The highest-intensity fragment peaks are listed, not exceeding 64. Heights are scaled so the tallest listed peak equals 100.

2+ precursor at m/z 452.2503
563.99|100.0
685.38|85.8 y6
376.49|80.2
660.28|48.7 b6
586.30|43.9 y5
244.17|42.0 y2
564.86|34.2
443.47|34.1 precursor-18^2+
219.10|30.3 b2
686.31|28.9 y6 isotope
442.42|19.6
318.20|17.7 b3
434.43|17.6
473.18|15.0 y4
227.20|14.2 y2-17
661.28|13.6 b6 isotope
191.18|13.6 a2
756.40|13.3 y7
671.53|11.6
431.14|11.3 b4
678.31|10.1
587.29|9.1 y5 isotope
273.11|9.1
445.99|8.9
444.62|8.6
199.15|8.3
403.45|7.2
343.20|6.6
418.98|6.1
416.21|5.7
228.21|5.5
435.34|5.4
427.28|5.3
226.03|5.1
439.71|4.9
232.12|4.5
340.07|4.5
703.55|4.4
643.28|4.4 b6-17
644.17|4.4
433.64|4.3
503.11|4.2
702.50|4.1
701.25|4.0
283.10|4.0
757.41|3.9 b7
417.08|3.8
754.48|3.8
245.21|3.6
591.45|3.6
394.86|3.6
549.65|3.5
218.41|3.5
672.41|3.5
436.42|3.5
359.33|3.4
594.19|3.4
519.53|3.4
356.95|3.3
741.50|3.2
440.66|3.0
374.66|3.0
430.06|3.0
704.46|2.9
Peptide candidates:
  FAVLNDPK	99%
PTMs: none
Theoretical neutral mass: 902.4862 Da
Mass error: -0.1 ppm
Explained intensity: 48%
Protein: Acetyl-CoA carboxylase (KP509_39G027900, A0A8T2Q013)
Residues: 985-992
Measured neutral mass: 902.486 Da
Order taken from the database: N5-D6

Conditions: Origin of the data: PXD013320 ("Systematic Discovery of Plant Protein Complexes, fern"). Origin (species): Ceratopteris richardii. Experimental condition: run type: fraction series; material: frond extract; extract: native extract, size exclusion chromatography. Proteolytic enzyme: trypsin. The instrument used was Orbitrap Fusion. Fragment tolerance: 0.5 m/z.